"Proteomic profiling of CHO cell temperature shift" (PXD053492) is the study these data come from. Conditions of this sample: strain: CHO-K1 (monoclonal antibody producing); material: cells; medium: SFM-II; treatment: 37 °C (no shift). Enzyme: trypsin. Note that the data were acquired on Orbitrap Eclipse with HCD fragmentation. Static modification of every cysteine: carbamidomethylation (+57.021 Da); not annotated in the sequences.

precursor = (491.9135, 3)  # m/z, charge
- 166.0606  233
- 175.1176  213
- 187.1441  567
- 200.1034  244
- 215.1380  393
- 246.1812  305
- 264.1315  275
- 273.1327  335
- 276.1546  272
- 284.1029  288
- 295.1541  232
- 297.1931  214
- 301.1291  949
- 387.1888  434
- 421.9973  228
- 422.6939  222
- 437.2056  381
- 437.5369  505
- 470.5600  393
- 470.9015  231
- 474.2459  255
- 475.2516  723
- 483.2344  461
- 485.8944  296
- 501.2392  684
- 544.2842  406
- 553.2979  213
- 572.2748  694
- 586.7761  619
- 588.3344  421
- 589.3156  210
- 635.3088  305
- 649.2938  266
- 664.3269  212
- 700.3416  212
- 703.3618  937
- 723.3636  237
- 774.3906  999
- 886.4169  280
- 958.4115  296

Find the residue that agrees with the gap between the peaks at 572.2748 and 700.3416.
The spacing of 128.0668 matches glutamine (Q), whose residue mass is 128.0586.

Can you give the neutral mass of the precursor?
The calculation (m/z − 1.00728) × 3 returns 1472.719 Da.

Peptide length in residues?
The peptide is 13 residues long.

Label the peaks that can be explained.
y(2) = 276.1546; y(4) = 475.2516; y(5) = 588.3344; y(6) = 703.3618; y(7) = 774.3906; b(4) = 501.2392; b(5) = 572.2748; b(6) = 700.3416; b(8) = 886.4169; b(12)++ = 664.3269; y(3)-NH3 = 387.1888; b(4)-H2O = 483.2344; a(5) = 544.2842; internal QA = 200.1034

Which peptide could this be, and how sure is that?
ERSQAQADLAQEK (firm, 99%)

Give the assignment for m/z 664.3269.
m/z 664.3269 = b(12)++; the first 12 residues (ERSQAQADLAQE), charge 2+.